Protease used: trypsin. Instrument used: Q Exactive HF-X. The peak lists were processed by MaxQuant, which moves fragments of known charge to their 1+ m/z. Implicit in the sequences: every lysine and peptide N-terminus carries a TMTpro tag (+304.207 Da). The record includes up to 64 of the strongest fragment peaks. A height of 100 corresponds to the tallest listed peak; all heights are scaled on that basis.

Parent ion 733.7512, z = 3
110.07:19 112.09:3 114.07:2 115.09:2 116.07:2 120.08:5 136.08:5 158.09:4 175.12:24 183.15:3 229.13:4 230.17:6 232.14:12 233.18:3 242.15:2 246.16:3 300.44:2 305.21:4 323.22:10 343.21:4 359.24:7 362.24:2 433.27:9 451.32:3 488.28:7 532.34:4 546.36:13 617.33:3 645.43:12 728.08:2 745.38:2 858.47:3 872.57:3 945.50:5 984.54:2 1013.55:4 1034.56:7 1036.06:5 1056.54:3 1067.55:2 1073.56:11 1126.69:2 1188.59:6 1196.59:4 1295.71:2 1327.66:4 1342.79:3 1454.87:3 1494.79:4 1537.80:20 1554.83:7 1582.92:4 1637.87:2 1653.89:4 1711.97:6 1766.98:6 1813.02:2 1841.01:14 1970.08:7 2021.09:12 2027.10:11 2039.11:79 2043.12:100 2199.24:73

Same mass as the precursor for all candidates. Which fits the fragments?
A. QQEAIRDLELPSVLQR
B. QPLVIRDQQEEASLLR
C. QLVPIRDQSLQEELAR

Choose C, QLVPIRDQSLQEELAR. Matching b and y ions: 3 for A, 7 for B and 21 for C.

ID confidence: 0.99
Ion assignments: {"175.12": "y1", "246.16": "y2", "359.24": "y3", "488.28": "y4", "617.33": "y5", "745.38": "y6", "858.47": "y7", "945.50": "y8", "1073.56": "y9", "1188.59": "y10", "1554.83": "y13", "1653.89": "y14", "1766.98": "y15", "433.27": "b1", "546.36": "b2", "645.43": "b3", "1126.69": "b7", "1454.87": "b10", "1582.92": "b11", "1711.97": "b12", "1841.01": "b13", "158.09": "y1-NH3", "229.13": "y2-NH3", "1056.54": "y9-NH3", "1327.66": "y11-NH3", "1537.80": "y13-NH3", "1813.02": "a13", "728.08": "precursor-NH3+++", "2199.24": "precursor", "112.09": "R-NH3 immonium", "305.21": "tag ion"}